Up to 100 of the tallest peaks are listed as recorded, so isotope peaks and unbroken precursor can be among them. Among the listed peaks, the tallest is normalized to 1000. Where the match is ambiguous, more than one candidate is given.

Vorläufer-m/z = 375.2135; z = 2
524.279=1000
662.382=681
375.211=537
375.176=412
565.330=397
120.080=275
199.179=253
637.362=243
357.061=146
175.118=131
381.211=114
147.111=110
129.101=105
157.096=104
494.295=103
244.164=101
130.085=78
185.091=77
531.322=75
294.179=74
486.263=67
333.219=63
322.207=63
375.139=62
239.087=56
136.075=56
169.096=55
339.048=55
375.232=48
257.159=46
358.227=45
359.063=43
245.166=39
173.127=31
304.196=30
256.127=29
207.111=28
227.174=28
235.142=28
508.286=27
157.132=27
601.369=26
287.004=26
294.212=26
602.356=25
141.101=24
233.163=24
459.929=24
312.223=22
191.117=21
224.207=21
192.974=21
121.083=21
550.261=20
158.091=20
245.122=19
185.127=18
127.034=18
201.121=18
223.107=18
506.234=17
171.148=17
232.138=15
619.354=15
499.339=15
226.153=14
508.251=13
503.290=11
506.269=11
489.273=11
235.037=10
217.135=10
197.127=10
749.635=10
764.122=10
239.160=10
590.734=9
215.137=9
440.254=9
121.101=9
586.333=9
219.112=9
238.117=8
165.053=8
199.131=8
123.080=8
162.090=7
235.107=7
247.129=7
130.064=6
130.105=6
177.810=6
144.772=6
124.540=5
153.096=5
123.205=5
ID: SPALSFK
Certainty: near certain
Modified residues: none | Chemical formula: C35H56N8O10 | Mass error: +0.7 ppm | Matched intensity: 41% | Order not shown by the fragments: none
Annotated peaks:
* 662.38 = y6
* 375.21 = parent(2+)
* 565.33 = y5
* 120.08 = immonium F
* 381.21 = y3
* 147.11 = y1
* 129.10 = y1-H2O
* 157.10 = a2
* 494.30 = y4
* 130.09 = y1-NH3
* 185.09 = b2
* 294.18 = y2
* 256.13 = b3
* 121.08 = immonium F M+1
* 238.12 = b3-H2O
* 130.11 = y1-H2O M+1

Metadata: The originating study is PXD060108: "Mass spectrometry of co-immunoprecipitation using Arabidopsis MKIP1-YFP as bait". The analysed material came from Arabidopsis thaliana. Sample conditions: strain: Col-0; extract: anti-YFP co-immunoprecipitate. Proteins were proteolysed with trypsin. MS used: Q Exactive. Where isotope peaks gave a fragment's charge, it was converted to its singly charged m/z.